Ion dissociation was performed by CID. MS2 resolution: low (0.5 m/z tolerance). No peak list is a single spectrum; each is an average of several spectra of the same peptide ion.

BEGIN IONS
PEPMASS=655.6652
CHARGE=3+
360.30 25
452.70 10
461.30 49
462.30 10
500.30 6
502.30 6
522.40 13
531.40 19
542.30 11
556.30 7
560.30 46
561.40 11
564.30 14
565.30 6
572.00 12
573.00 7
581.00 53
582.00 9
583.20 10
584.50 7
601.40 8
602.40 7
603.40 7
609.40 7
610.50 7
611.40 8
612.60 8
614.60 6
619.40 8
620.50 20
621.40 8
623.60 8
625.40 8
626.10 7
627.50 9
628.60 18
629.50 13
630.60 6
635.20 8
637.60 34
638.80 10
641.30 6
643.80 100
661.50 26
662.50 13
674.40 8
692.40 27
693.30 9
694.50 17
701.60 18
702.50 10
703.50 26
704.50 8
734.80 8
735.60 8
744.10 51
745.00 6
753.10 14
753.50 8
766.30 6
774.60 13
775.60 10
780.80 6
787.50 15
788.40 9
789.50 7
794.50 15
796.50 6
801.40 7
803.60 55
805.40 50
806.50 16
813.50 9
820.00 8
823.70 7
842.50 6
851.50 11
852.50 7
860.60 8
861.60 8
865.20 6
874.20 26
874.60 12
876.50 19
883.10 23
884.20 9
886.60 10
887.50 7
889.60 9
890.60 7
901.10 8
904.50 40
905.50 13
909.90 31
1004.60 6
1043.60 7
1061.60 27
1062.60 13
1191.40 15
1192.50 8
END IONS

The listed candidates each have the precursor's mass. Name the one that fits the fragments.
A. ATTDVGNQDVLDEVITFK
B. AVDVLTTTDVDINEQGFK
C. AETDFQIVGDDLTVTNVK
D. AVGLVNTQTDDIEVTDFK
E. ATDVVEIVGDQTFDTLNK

Answer: C

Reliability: 0.99
Ions assigned:
* 360.30 = y3
* 461.30 = y4
* 560.30 = y5
* 661.50 = y6
* 774.60 = y7
* 889.60 = y8
* 1004.60 = y9
* 1061.60 = y10
* 531.40 = y10 2+
* 581.00 = y11 2+
* 637.60 = y12 2+
* 701.60 = y13 2+
* 883.10 = y16 2+
* 564.30 = b5
* 805.40 = b7
* 904.50 = b8
* 703.50 = b13 2+
* 753.10 = b14 2+
* 803.60 = b15 2+
* 860.60 = b16 2+
* 909.90 = b17 2+
* 1043.60 = y10-H2O
* 643.80 = b12-H2O 2+
* 694.50 = b13-H2O 2+
* 744.10 = b14-H2O 2+
* 901.10 = b17-H2O 2+
* 876.50 = a8
* 692.40 = b6 or y13-H2O 2+
* 462.30 = y4 iso1
* 561.40 = y5 iso1
* 565.30 = b5 iso1
* 662.50 = y6 iso1
* 806.50 = b7 iso1
* 905.50 = b8 iso1
* 1062.60 = y10 iso1